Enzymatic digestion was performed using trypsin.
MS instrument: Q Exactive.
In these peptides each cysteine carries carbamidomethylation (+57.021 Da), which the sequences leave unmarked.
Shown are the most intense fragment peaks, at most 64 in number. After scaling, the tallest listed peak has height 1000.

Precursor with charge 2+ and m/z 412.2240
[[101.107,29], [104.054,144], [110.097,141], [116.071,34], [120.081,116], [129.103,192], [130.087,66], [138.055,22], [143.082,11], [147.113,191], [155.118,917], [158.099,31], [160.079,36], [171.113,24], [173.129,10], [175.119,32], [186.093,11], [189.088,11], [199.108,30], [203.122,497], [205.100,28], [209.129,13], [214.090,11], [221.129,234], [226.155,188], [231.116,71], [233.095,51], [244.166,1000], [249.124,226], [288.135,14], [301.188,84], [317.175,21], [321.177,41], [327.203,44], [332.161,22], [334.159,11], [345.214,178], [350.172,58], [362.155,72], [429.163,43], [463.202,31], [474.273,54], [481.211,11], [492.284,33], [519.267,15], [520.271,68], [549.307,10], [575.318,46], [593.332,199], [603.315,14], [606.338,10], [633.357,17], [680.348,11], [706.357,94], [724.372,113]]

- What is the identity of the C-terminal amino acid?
  K, that is, lysine.

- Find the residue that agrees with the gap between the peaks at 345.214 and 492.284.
  Spacing 147.070 -> phenylalanine (F), residue mass 147.068.

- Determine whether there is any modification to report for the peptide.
  No, none to report.

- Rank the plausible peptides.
  1) VMTFTPK (99%)

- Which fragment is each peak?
  101.107: immonium K, 104.054: immonium M, 120.081: immonium F, 129.103: y1-H2O, 130.087: y1-NH3, 147.113: y1, 171.113: int TP-CO, 199.108: int TP, 203.122: a2, 205.100: int MT-CO, 221.129: int TF-CO, 226.155: y2-H2O, 231.116: b2, 233.095: int MT, 244.166: y2, 249.124: int TF, 327.203: y3-H2O, 332.161: b3, 345.214: y3, 350.172: int TFT, 474.273: y4-H2O, 481.211: int MTFT, 492.284: y4, 575.318: y5-H2O, 593.332: y5, 706.357: y6-H2O, 724.372: y6

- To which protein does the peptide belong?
  Small ribosomal subunit protein uS12 (rpsL, A0A0B7GWE0, Treponema phagedenis), residues 37 to 43.

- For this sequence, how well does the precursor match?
  Theory gives m/z 412.2228; the error is then +3.0 ppm.